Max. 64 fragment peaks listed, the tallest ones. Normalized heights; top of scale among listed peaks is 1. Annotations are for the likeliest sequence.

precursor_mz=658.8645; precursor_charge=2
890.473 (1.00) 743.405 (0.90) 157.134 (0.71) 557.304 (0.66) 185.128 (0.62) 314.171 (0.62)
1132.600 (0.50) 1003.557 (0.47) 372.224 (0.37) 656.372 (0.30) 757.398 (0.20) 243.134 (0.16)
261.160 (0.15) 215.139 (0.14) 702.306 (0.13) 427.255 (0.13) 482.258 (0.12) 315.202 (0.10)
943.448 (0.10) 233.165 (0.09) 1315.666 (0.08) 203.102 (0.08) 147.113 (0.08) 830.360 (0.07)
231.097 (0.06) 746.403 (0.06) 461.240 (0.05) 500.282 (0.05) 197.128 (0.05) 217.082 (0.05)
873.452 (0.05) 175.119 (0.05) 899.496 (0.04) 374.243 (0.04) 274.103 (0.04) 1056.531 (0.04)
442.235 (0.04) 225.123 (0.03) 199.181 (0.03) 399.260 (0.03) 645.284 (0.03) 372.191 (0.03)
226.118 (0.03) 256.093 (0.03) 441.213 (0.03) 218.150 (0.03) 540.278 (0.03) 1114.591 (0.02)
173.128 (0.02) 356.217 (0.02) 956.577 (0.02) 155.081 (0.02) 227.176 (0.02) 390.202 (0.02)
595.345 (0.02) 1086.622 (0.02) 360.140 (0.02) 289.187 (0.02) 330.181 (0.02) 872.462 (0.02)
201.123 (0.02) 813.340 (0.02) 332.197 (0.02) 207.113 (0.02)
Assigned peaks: [(147.113, "y1"), (218.150, "y2"), (315.202, "y3"), (372.224, "y4"), (500.282, "y5"), (557.304, "y6"), (656.372, "y7"), (743.405, "y8"), (890.473, "y9"), (1003.557, "y10"), (1132.600, "y11"), (185.128, "b2"), (314.171, "b3"), (427.255, "b4"), (201.123, "y2-17"), (540.278, "y6-17"), (872.462, "y9-18"), (873.452, "y9-17"), (1114.591, "y11-18"), (157.134, "a2"), (399.260, "a4"), (155.081, "internal GP"), (215.139, "internal IE-28"), (225.123, "internal IE-18"), (226.118, "internal GPA"), (233.165, "internal LF-28"), (243.134, "internal IE"), (261.160, "internal LF"), (356.217, "internal IEL"), (372.191, "internal ELF-18"), (390.202, "internal ELF")]
Suggested sequence: AIELFSVGQGPAK (almost certain, 99%)
Modifications: none
Chemical formula: C60H97N15O18
Theoretical neutral mass: 1315.7136 Da
Order taken from the database: A1-I2

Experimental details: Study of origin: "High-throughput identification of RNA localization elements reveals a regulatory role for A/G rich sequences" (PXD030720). Taxon: Mus musculus. Sample conditions: material: RNA pull-down eluate from differentiated neuronal cell lysate; extract: desthiobiotinylated RNA affinity purification. The digestion used trypsin. Instrument used: Q Exactive HF. These are deconvoluted peaks, so an ion of higher charge, the precursor included, can appear at its 1+ m/z.